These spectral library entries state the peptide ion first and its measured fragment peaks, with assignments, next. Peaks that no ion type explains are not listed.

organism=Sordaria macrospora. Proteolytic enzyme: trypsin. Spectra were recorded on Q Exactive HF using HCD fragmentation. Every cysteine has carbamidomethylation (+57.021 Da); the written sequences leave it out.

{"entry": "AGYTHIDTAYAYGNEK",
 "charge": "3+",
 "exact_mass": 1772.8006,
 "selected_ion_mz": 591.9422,
 "mz": [136.076,610.286,681.323,447.221,207.113,930.435,844.389,841.391,912.418,643.320,859.391,258.145,129.102,235.107,276.156,530.236,758.347,193.097,390.196,373.170,335.134,223.156,251.150,615.325,430.194,172.071,902.438,1093.493,301.114,147.113,129.066,502.244,464.177,1131.501,449.215,467.222,221.093],
 "ab": [100,28,26,22,17,14,12,8,8,8,7,6,6,6,6,6,5,5,4,3,3,3,3,3,2,2,2,2,2,2,2,2,2,1,1,1,1],
 "annotation": ["Y immonium","y5+","y6+","y4+","int AY-CO","b9+","y7+","b8-H2O+","b9-H2O+","b6+","b8+","y2-H2O+","y1-H2O+","int AY","y2+","b5+","b7+","int GY-CO","y3+","y3-NH3+","int YGN","int HI-CO","int HI","a6+","b8++","int GN","a9+","b10+","int GNE","y1+","b2+","a5+","int YGNE","y10+","y8-H2O++","int THID","int GY"]}
Reliability: 0.99

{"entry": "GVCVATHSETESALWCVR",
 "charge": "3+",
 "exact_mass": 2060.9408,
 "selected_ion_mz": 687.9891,
 "mz": [620.299,733.381,891.444,434.219,1337.614,175.119,232.111,317.128,159.092,804.410,1020.489,157.097,1121.547,260.108,417.190,1250.565,274.185,1171.499,159.078],
 "ab": [100,51,40,38,35,31,30,28,23,19,12,10,10,10,9,9,7,6,5],
 "annotation": ["y4+","y5+","y7+","y3+","y11+","y1+","int VC-CO","b3+","W immonium","y6+","y8+","b2+","y9+","int VC","y3-NH3+","y10+","y2+","b11+","int SA"]}
Reliability: 0.99

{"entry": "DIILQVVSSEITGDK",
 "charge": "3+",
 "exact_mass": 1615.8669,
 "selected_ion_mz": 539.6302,
 "mz": [201.124,836.407,229.119,420.210,342.203,319.159,935.464,533.294,242.151,355.233,147.113,749.370,227.175,304.115,129.102,662.342,199.181,262.140,583.352,455.292,1034.523,341.217],
 "ab": [100,53,46,44,36,22,21,20,11,10,9,8,8,7,7,7,6,6,6,6,5,5],
 "annotation": ["a2+","y8+","b2+","y4+","b3+","y3+","y9+","y5+","int LQ","int ILQ","y1+","y7+","int II","int SSE","y1-H2O+","y6+","int II-CO","y2+","b5+","b4+","y10+","int LQV"]}
Reliability: 0.99

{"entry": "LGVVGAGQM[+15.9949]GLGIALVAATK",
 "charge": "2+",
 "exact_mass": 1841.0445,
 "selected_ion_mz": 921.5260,
 "mz": [390.239,843.523,270.181,1013.628,129.103,171.113,673.426,1473.786,1345.730,489.303,248.160,319.198,1096.679,956.598,786.509],
 "ab": [100,92,91,68,36,35,34,29,28,25,24,20,20,18,16],
 "annotation": ["y4+","y9+","b3+","y11+","y1-H2O+","b2+","y7+","y16+","y14+","y5+","y2+","y3+","y12-CH4SO+","y10+","y8+"]}
Reliability: 0.90

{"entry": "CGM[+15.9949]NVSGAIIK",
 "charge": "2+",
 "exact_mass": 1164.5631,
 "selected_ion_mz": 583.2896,
 "mz": [86.097,588.375,147.113,260.198,129.103,84.081,130.087,133.044,801.490,365.100,301.097,329.182,687.440,218.060,462.107,190.065,501.339,216.097,373.281],
 "ab": [100,95,92,72,69,66,60,58,52,50,34,31,30,29,17,16,12,11,9],
 "annotation": ["L/I immonium","y6+","y1+","y2+","y1-H2O+","K-NH3 immonium","y1-NH3+","a1+","y8+","b3+","b3-CH4SO+","int SGAI","y7+","b2+","b4-NH3+","a2+","y5+","int SGA","y3+"]}
Reliability: 0.99